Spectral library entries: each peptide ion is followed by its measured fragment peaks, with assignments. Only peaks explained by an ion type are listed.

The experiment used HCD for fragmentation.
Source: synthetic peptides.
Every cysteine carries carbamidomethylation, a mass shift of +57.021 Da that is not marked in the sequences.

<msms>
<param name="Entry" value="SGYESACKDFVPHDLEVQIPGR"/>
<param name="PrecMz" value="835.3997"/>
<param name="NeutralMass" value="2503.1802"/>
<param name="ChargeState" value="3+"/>
<peaks>
<pt mz="136.075" intensity="14" assignment="Y immonium"/>
<pt mz="175.118" intensity="8" assignment="y1"/>
<pt mz="235.118" intensity="9" assignment="internal PH"/>
<pt mz="329.192" intensity="14" assignment="y3"/>
<pt mz="350.144" intensity="6" assignment="internal PHD"/>
<pt mz="524.197" intensity="15" assignment="b5"/>
<pt mz="570.331" intensity="12" assignment="y5"/>
<pt mz="582.310" intensity="8" assignment="y10^2"/>
<pt mz="621.826" intensity="9" assignment="y11-H2O^2"/>
<pt mz="630.838" intensity="100" assignment="y11^2"/>
<pt mz="669.402" intensity="10" assignment="y6"/>
<pt mz="733.025" intensity="7" assignment="y19^3"/>
<pt mz="739.817" intensity="9" assignment="b13^2"/>
<pt mz="753.900" intensity="7" assignment="y13^2"/>
<pt mz="797.335" intensity="17" assignment="b14^2"/>
<pt mz="798.442" intensity="16" assignment="y7"/>
<pt mz="829.398" intensity="31" assignment="prec-H2O^3"/>
<pt mz="853.868" intensity="8" assignment="b15^2"/>
<pt mz="911.525" intensity="30" assignment="y8"/>
<pt mz="918.389" intensity="16" assignment="b16^2"/>
<pt mz="955.474" intensity="13" assignment="y16^2"/>
<pt mz="967.929" intensity="9" assignment="b17^2"/>
<pt mz="990.999" intensity="11" assignment="y17^2"/>
<pt mz="998.380" intensity="16" assignment="b9"/>
<pt mz="1026.560" intensity="22" assignment="y9"/>
<pt mz="1031.952" intensity="9" assignment="b18^2"/>
<pt mz="1034.521" intensity="17" assignment="y18^2"/>
<pt mz="1088.494" intensity="11" assignment="b19^2"/>
<pt mz="1099.030" intensity="12" assignment="y19^2"/>
<pt mz="1145.451" intensity="13" assignment="b10"/>
<pt mz="1163.602" intensity="12" assignment="y10"/>
<pt mz="1244.523" intensity="45" assignment="b11"/>
<pt mz="1260.672" intensity="29" assignment="y11"/>
</peaks>
</msms>
Probability: 99%

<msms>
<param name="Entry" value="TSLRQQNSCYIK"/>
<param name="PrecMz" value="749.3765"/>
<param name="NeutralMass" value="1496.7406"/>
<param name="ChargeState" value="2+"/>
<peaks>
<pt mz="129.102" intensity="16" assignment="y1-H2O"/>
<pt mz="130.086" intensity="9" assignment="y1-NH3"/>
<pt mz="136.075" intensity="9" assignment="Y immonium"/>
<pt mz="147.113" intensity="42" assignment="y1"/>
<pt mz="260.196" intensity="41" assignment="y2"/>
<pt mz="423.257" intensity="18" assignment="y3"/>
<pt mz="458.272" intensity="8" assignment="b4"/>
<pt mz="529.247" intensity="11" assignment="b9-H2O^2"/>
<pt mz="529.742" intensity="14" assignment="b9-NH3^2"/>
<pt mz="538.250" intensity="29" assignment="b9^2"/>
<pt mz="583.293" intensity="6" assignment="y4"/>
<pt mz="586.328" intensity="6" assignment="b5"/>
<pt mz="611.271" intensity="25" assignment="b10-NH3^2"/>
<pt mz="619.779" intensity="37" assignment="b10^2"/>
<pt mz="670.322" intensity="7" assignment="y5"/>
<pt mz="676.321" intensity="24" assignment="b11^2"/>
<pt mz="714.386" intensity="11" assignment="b6"/>
<pt mz="740.375" intensity="40" assignment="prec-H2O^2"/>
<pt mz="740.867" intensity="100" assignment="prec-NH3^2"/>
<pt mz="784.355" intensity="7" assignment="y6"/>
<pt mz="828.433" intensity="8" assignment="b7"/>
<pt mz="1040.484" intensity="7" assignment="y8"/>
<pt mz="1075.495" intensity="21" assignment="b9"/>
<pt mz="1238.558" intensity="52" assignment="b10"/>
<pt mz="1323.640" intensity="9" assignment="a11"/>
<pt mz="1351.642" intensity="69" assignment="b11"/>
</peaks>
</msms>
Probability: 99%